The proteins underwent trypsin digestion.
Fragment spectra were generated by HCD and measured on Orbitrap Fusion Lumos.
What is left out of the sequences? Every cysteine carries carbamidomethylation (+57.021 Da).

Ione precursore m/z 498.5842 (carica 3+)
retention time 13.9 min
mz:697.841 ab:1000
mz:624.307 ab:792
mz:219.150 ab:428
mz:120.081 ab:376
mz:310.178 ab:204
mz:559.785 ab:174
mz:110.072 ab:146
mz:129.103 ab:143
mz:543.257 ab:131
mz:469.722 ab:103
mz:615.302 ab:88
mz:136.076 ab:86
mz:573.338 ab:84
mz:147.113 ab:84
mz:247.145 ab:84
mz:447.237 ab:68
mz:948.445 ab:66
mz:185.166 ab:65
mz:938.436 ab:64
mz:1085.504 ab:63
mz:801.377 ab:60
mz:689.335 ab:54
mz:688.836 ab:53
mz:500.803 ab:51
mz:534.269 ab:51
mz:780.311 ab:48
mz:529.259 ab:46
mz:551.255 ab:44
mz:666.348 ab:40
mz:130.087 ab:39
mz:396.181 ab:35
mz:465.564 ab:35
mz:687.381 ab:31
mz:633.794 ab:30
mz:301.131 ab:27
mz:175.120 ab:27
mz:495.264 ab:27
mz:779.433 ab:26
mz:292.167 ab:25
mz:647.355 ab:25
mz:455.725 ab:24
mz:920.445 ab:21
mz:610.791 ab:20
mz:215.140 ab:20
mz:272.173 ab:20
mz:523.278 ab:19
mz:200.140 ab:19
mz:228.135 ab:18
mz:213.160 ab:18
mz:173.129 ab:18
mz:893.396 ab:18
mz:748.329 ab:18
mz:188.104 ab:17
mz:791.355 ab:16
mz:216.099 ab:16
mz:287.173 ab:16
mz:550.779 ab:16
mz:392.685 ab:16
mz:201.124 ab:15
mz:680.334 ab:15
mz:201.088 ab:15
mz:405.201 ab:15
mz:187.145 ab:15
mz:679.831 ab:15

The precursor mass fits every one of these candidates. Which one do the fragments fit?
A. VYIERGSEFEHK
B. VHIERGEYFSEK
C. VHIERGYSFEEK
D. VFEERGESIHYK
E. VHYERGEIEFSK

D, that is, VFEERGESIHYK.

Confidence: 0.99
Peak annotations:
110.072	imm H
120.081	imm F
129.103	y1-H2O
130.087	y1-NH3
136.076	imm Y
147.113	y1
173.129	internal SI-CO
201.124	internal SI
219.150	a2
247.145	b2
292.167	y2-H2O
301.131	internal HY
310.178	y2
447.237	y3
465.564	y11^3
495.264	y8^2
550.779	y9-H2O^2
559.785	y9^2
615.302	y10-H2O^2
624.307	y10^2
647.355	y5
688.836	y11-H2O^2
689.335	y11-H2O^2 iso1
697.841	y11^2